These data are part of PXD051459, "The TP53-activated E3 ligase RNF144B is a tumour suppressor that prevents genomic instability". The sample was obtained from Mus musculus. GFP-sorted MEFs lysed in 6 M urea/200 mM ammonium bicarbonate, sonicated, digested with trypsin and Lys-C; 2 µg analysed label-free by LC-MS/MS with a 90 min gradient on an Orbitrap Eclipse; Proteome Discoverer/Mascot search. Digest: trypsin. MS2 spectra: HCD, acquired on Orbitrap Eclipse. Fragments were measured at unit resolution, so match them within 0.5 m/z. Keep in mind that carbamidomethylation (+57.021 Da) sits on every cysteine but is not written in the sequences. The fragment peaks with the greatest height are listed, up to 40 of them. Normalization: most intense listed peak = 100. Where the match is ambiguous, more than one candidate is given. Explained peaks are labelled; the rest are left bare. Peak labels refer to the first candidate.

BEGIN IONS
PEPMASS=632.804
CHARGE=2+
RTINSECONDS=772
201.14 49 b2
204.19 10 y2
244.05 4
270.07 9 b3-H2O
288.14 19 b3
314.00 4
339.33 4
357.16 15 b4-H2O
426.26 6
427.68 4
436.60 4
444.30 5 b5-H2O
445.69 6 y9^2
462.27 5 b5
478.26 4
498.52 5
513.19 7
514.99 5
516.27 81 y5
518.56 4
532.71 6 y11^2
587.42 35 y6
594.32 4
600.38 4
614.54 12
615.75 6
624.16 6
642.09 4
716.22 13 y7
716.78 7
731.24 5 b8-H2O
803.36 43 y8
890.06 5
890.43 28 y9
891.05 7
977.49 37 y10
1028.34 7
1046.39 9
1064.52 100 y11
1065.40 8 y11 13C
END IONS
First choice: SLSSSSEAPSQGK
Confidence: 99%
Close rivals: none
Modifications: none | Bond coverage: 8 of 12